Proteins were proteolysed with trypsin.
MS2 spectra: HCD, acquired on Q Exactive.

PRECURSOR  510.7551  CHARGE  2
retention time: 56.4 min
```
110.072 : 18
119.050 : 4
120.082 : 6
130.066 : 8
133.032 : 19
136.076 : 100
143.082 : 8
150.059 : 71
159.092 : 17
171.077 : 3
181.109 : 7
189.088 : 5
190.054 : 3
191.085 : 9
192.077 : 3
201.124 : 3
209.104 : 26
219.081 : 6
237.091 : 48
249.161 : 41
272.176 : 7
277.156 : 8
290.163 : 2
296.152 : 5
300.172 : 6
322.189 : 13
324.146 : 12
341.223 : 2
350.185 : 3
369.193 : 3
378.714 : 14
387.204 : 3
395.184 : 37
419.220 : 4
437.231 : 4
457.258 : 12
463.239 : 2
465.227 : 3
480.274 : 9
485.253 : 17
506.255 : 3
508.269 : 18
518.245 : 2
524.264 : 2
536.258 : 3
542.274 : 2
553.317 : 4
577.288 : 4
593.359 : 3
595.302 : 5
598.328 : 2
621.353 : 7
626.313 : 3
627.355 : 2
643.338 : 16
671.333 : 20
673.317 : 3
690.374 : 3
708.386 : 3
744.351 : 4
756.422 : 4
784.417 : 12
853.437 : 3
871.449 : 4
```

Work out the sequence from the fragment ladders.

In neutral form, the 2+ precursor at m/z 510.7551 has a mass of 1019.496 Da.

y series, reading in from the C-terminus, initial value water plus a proton (19.018):
y1 150.059: +131.041 = M
y2 237.091: +87.032 = S
y4 536.258: +299.167 = a gap (could be L/I + W, in either order)
y5 673.317: +137.059 = H
y6 744.351: +71.034 = A
Whole peptide (MH+) minus the last y ion: 276.15 = a gap (could be L/I + Y, in either order)

The b series is read from the N-terminus and starts from a proton (1.007):
b2 277.156: +276.149 = a gap (could be L/I + Y, in either order)
b4 485.253: +208.097 = a gap (could be A + H, in either order)
b5 671.333: +186.080 = W
b6 784.417: +113.084 = L/I
b7 871.449: +87.032 = S
Last b ion to whole peptide (MH+, less water): 131.04 = M

Sequence with mass gaps: <276.149>AHWLSM. I and L are not distinguished.

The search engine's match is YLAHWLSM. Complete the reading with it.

YL weighs 276.147, for the gap of 276.149.
Peptide mass: 1019.490 Da (calculated).

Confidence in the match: confident
Fragment annotation:
  110.07 imm H
  136.08 imm Y
  150.06 y1
  159.09 imm W
  181.11 internal AH-CO
  201.12 internal LS
  209.10 internal AH
  219.08 y2-H2O
  237.09 y2
  249.16 a2
  272.18 internal WL-CO
  277.16 b2
  296.15 internal HW-CO
  300.17 internal WL
  322.19 internal LAH
  324.15 internal HW
  369.19 internal WLS-H2O
  387.20 internal WLS
  395.18 internal AHW
  437.23 internal HWL
  457.26 a4
  485.25 b4
  508.27 internal LAHW
  518.25 y4-H2O
  524.26 internal HWLS
  536.26 y4
  643.34 a5
  671.33 b5
  673.32 y5
  744.35 y6
  756.42 a6
  784.42 b6
  853.44 b7-H2O
  871.45 b7